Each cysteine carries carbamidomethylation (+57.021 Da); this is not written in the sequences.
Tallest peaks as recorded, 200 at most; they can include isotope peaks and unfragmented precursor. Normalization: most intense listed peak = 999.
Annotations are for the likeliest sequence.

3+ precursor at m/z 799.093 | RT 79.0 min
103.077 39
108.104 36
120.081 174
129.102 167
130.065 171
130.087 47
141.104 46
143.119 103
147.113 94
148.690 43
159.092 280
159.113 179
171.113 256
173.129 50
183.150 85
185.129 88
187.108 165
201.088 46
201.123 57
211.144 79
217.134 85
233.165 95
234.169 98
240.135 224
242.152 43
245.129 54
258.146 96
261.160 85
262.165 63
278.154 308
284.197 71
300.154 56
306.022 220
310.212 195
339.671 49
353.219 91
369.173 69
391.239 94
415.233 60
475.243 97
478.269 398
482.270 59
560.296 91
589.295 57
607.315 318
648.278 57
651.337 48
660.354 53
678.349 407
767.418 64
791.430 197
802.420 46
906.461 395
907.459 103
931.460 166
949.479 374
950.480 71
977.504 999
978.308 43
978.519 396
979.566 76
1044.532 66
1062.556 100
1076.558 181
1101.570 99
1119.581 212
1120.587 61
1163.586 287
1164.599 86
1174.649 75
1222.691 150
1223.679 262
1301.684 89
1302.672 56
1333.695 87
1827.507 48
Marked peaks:
m/z 147.113: y1
m/z 278.154: y2
m/z 391.239: y3
m/z 478.269: y4
m/z 607.315: y5
m/z 678.349: y6
m/z 791.430: y7
m/z 906.461: y8
m/z 977.504: y9
m/z 1076.558: y10
m/z 1163.586: y11
m/z 1333.695: y13
m/z 284.197: b2
m/z 171.113: b3²⁺
m/z 949.479: b8
m/z 475.243: b8²⁺
m/z 1062.556: b9
m/z 1119.581: b10
m/z 560.296: b10²⁺
m/z 660.354: b12²⁺
m/z 129.102: y1-H2O
m/z 130.087: y1-NH3
m/z 589.295: y5-H2O
m/z 931.460: b8-H2O
m/z 1101.570: b10-H2O
m/z 1301.684: b12-H2O
m/z 1302.672: b12-NH3
m/z 159.113: int SV-CO
m/z 173.129: int LS-CO
m/z 185.129: int AI
m/z 187.108: int SV
m/z 201.088: int AE
m/z 201.123: int LS
m/z 240.135: int GLS-H2O
m/z 258.146: int GLS
m/z 300.154: int ADL
m/z 159.092: imm W
m/z 907.459: y8 iso1
m/z 950.480: b8 iso1
m/z 1120.587: b10 iso1
m/z 1164.599: y11 iso1
Call: (+42.01)-LKGYTSWAIGLSVADLAESIMK
ID confidence: 0.75
Alternative assignments: another sequence or form (0.25)

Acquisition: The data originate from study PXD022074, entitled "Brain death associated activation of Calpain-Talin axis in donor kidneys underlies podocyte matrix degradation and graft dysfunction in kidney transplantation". Species: Homo sapiens. Sample details: run type: fraction series; material: kidney cortex biopsy, pooled; fraction: gel slice 17. The digestion used trypsin. Source instrument: Q Exactive HF.